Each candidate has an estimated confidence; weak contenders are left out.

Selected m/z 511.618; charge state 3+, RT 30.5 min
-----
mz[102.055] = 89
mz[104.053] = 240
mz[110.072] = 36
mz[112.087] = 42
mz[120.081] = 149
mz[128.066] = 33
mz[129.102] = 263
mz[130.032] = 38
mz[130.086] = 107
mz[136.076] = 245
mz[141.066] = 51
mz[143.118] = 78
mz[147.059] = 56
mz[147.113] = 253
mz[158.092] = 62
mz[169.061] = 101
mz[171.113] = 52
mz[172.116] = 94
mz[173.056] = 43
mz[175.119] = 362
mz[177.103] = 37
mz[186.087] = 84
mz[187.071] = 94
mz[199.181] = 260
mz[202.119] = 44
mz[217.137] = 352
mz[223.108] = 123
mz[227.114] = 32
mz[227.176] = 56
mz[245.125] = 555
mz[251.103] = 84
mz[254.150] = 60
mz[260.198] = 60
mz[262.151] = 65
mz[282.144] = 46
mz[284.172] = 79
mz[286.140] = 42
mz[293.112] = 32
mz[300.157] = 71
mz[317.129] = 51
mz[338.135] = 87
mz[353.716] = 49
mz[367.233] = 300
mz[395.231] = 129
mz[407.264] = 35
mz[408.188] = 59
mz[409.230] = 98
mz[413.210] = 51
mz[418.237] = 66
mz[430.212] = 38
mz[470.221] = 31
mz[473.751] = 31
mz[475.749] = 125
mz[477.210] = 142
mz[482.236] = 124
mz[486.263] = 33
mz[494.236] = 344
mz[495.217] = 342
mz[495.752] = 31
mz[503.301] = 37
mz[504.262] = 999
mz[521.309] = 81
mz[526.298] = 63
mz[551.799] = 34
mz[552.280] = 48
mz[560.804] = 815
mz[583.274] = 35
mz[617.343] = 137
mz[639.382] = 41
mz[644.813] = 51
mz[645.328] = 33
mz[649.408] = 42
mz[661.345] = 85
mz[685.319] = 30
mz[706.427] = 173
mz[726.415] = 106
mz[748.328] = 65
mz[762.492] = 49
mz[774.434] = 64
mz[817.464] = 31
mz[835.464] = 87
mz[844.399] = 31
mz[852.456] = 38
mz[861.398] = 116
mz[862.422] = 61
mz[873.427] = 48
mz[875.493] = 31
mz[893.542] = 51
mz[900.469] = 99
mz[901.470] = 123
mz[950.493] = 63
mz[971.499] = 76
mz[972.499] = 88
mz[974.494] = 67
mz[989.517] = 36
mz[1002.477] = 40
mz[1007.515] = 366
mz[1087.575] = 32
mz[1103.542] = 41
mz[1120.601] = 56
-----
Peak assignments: 147.113 = y1 +K; 260.198 = y2 +L; 407.264 = y3 +F; 521.309 = y4 +N; 649.408 = y5 +K; 706.427 = y6 +G; 353.716 = y6²⁺; 835.464 = y7 +E; 418.237 = y7²⁺; 950.493 = y8 +D; 475.749 = y8²⁺; 1007.515 = y9 +G; 504.262 = y9²⁺; 1120.601 = y10 +I; 560.804 = y10²⁺; 617.343 = y11²⁺ +I; 187.071 = b2 +EG; 300.157 = b3 +L; 129.102 = y1-H2O; 130.086 = y1-NH3; 503.301 = y4-H2O; 817.464 = y7-H2O; 409.230 = y7-H2O²⁺; 989.517 = y9-H2O; 495.752 = y9-NH3²⁺; 551.799 = y10-H2O²⁺; 169.061 = b2-H2O; 282.144 = b3-H2O; 395.231 = b4-H2O; 102.055 = a1; 286.140 = int IGD; 120.081 = imm. F
Best candidate: EGLIIGDEGKNFLK
ID confidence: 99%
Molecular formula: C69H113N17O22 | Share of listed intensity explained: 42% | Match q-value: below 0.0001 | Taxon: Cellulophaga lytica

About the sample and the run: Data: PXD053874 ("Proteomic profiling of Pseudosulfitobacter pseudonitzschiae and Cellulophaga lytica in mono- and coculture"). The study covers Cellulophaga lytica and Pseudosulfitobacter pseudonitzschiae. Experimental condition: material: cells from agar colonies; medium: RMAR agar (1.2% agar). Digestion protease: trypsin. How were the spectra acquired? On Orbitrap Exploris 480, using HCD.